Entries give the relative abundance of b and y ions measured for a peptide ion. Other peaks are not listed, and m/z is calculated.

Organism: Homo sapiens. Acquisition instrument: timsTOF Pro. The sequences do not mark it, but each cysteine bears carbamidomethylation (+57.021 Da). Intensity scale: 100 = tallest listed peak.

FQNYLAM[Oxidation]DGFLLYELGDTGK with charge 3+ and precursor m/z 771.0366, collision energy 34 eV
305.182[45.8] [y3]
477.230[22.9] [y5]
590.314[100.0] [y6]
719.357[54.2] [y7]
882.420[99.4] [y8]
884.397[43.9] [b7]
999.424[73.2] [b8]
1203.514[15.9] [b10]

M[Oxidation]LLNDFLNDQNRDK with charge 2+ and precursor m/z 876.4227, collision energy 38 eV
374.211[100.0] [b3]
603.281[68.3] [b5]
660.342[24.0] [y5]
775.369[48.1] [y6]
889.412[86.5] [y7]
1149.565[38.5] [y9]
1264.592[25.0] [y10]
1378.635[18.3] [y11]
1491.719[71.1] [y12]

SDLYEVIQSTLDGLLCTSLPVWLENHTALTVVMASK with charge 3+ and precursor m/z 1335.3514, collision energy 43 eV
436.222[100.0] [y4]
608.256[62.5] [b5]
634.359[92.3] [y6]
707.325[82.7] [b6]
735.407[76.0] [y7]
757.406[56.7] [y14(2+)]
820.409[47.1] [b7]
850.445[80.8] [y15(2+)]
948.467[38.5] [b8]
948.506[83.6] [y17(2+)]
1005.048[67.3] [y18(2+)]
1035.499[40.4] [b9]
1048.564[71.1] [y19(2+)]
1099.088[61.5] [y20(2+)]
1179.103[68.3] [y21(2+)]
1235.645[89.4] [y22(2+)]
1271.678[35.6] [y12]
1320.698[65.4] [y24(2+)]
1364.658[50.0] [b12]
1434.754[12.5] [y26(2+)]

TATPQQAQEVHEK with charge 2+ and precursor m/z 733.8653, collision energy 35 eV
274.140[14.8] [b3]
276.155[20.7] [y2]
371.193[14.3] [b4]
413.214[87.7] [y3]
499.251[12.6] [b5]
512.283[65.1] [y4]
627.310[27.3] [b6]
641.325[32.1] [y5]
698.347[35.6] [b7]
769.384[47.0] [y6]
826.405[5.5] [b8]
840.421[4.3] [y7]
955.448[15.7] [b9]
968.480[63.4] [y8]
1054.516[9.6] [b10]
1096.538[15.7] [y9]
1191.575[7.5] [b11]
1193.591[100.0] [y10]
1294.639[7.1] [y11]
1320.618[6.4] [b12]

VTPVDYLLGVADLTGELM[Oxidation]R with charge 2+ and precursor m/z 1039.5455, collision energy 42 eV
397.245[38.7] [b4]
512.271[38.3] [b5]
564.281[43.1] [y4]
621.302[100.0] [y5]
675.335[24.4] [b6]
722.350[4.3] [y6]
788.419[33.0] [b7]
835.434[22.5] [y7]
901.503[23.4] [b8]
950.461[8.6] [y8]
958.524[25.4] [b9]
1021.498[45.5] [y9]
1057.593[10.0] [b10]
1120.567[67.5] [y10]
1128.630[30.6] [b11]
1177.588[30.6] [y11]
1243.657[45.5] [b12]
1290.672[37.3] [y12]
1356.741[23.9] [b13]
1403.756[23.9] [y13]

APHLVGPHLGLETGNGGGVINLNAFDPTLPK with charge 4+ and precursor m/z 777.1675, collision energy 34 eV
244.166[20.2] [y2]
278.179[23.8] [y5(2+)]
306.156[33.1] [b3]
357.250[58.2] [y3]
419.240[10.4] [b4]
444.745[61.2] [y8(2+)]
461.767[30.9] [b9(2+)]
518.309[35.0] [b5]
546.819[10.1] [b11(2+)]
555.350[100.0] [y5]
558.308[30.3] [y10(2+)]
611.341[25.7] [b12(2+)]
615.330[19.4] [y11(2+)]
670.377[35.0] [y6]
672.383[30.9] [b7]
690.375[23.8] [b14(2+)]
747.397[21.6] [b15(2+)]
775.907[26.0] [b16(2+)]
778.428[12.0] [y15(2+)]
804.418[6.0] [b17(2+)]
809.442[24.0] [b8]
817.445[29.0] [y7]
832.929[32.3] [b18(2+)]
882.463[47.5] [b19(2+)]
888.483[7.6] [y8]
939.005[23.5] [b20(2+)]
979.547[10.4] [b10]
996.026[50.5] [b21(2+)]
1002.525[46.7] [y9]
1052.568[22.7] [b22(2+)]
1092.568[15.0] [y22(2+)]
1115.609[22.1] [y10]
1145.109[18.8] [b24(2+)]
1221.674[11.7] [b12]
1229.652[7.9] [y11]
1493.786[6.8] [b15]

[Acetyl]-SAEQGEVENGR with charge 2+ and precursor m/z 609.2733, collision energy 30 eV
330.130[20.0] [b3]
458.188[26.7] [b4]
743.321[14.3] [b7]
760.358[100.0] [y7]
888.417[17.6] [y8]
1017.460[21.4] [y9]

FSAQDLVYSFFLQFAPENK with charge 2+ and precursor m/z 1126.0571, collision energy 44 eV
487.251[42.8] [y4]
558.288[100.0] [y5]
705.357[46.9] [y6]
761.383[59.2] [b7]
833.415[91.8] [y7]
1546.758[95.9] [b13]

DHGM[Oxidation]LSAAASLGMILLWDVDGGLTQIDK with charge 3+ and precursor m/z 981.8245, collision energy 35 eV
564.261[66.4] [b12(2+)]
629.781[62.6] [b13(2+)]
686.323[82.4] [b14(2+)]
742.865[80.9] [b15(2+)]
799.340[19.1] [b8]
799.407[14.5] [b16(2+)]
831.457[32.1] [y8]
892.447[63.4] [b17(2+)]
946.484[55.0] [y9]
999.495[58.0] [b19(2+)]
1037.548[86.3] [y19(2+)]
1045.552[75.6] [y10]
1073.067[100.0] [y20(2+)]
1160.579[52.7] [y11]
1170.572[74.0] [b23(2+)]
1285.125[63.4] [b25(2+)]